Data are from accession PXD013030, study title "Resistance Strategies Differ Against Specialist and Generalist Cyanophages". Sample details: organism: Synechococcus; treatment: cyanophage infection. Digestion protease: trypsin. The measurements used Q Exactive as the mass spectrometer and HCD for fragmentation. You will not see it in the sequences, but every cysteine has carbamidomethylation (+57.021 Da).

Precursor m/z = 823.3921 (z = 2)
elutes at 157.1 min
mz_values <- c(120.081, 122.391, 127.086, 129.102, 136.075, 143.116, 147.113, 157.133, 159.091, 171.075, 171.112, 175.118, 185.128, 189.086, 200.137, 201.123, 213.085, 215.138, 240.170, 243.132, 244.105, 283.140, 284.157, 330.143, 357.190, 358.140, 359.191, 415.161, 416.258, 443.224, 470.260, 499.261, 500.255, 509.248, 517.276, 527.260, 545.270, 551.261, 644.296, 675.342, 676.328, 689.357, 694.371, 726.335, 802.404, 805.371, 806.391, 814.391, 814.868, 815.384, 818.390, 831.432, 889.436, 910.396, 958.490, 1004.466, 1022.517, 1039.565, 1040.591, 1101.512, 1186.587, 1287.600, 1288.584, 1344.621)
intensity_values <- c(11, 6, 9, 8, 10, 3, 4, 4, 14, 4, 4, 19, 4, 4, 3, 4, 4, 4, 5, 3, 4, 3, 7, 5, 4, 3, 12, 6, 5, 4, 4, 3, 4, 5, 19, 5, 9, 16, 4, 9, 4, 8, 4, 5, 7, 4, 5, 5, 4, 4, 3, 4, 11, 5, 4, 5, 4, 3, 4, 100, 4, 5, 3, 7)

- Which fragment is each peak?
  1101.512  y10
175.118  y1
517.276  a5
551.261  y10 2+
159.091  immonium W
359.191  b4
889.436  y8
545.270  b5
689.357  y6
284.157  b3-H2O
1344.621  y12
1004.466  y9
416.258  y3
1287.600  y11
527.260  b5-H2O
814.391  p-H2O 2+
244.105  int GW
171.112  int LG
171.075  b2-H2O
215.138  int TL
644.296  y11 2+
357.190  int LGW
189.086  b2
814.868  p-NH3 2+
213.085  int PD
143.116  int LG-CO
818.390  y7

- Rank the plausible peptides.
  STLGWPDAESADLQR
Conf.: 99%

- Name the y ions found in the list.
  y1, y3, y6, y7, y8, y9, y10, y11 and y12.

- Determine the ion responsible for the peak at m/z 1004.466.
  The peak at m/z 1004.466 is y9: the last 9 residues (DAESADLQR), charge 1+.

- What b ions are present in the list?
  b2, b4 and b5.

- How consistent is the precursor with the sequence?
  Calc. m/z 823.3945, error -2.9 ppm.